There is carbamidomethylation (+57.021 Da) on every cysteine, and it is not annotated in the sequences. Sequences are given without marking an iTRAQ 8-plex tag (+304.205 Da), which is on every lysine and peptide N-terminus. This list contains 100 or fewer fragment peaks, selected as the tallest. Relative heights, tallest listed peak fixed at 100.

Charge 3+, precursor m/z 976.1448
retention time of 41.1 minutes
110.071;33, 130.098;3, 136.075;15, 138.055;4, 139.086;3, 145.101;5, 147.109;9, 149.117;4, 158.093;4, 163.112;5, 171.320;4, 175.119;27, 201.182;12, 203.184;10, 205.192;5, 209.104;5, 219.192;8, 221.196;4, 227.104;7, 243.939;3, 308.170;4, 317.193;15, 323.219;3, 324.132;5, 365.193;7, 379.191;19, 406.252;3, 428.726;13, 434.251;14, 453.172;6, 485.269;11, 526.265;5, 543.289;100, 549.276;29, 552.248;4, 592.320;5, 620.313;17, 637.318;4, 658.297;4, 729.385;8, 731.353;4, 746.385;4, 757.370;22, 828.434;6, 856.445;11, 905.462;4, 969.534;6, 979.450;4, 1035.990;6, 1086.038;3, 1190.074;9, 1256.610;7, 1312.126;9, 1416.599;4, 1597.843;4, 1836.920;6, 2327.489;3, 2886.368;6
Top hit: EDAHVLYSSEAFPTNFRDPEAAR 99%
Elemental formula: C122[13C]7H192N35[15N]O42; Calculated mass: 2925.4200 Da; Error: -2.5 ppm; Bond coverage: 10 of 22; From protein: Serpin domain-containing protein (LOC102174166, A0A452EWZ3); Protein positions: 217-239; Species: Capra hircus
Annotation: 110.071 is H immonium | 136.075 is Y immonium | 158.093 is y1-NH3 | 175.119 is y1 | 209.104 is int AH | 308.170 is int AHV | 317.193 is y3 | 324.132 is int DAH | 379.191 is b4²⁺ | 428.726 is b5²⁺ | 434.251 is b1 | 485.269 is b6²⁺ | 526.265 is y5-NH3 | 543.289 is y5 | 549.276 is b2 | 592.320 is a3 | 620.313 is b3 | 637.318 is y11²⁺ | 729.385 is a4 | 757.370 is b4 | 856.445 is b5 | 969.534 is b6 | 979.450 is y17²⁺ | 1035.990 is y18²⁺ | 1256.610 is y11-NH3

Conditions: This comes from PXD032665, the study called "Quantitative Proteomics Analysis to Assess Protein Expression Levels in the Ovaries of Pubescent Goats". The sample derives from Capra hircus. Conditions of this sample: strain: Anhui white goat; material: ovary; itraq mix: prepubertal and pubertal ovaries. Protease for the digest: trypsin. Mass spectrometer used: Q Exactive HF.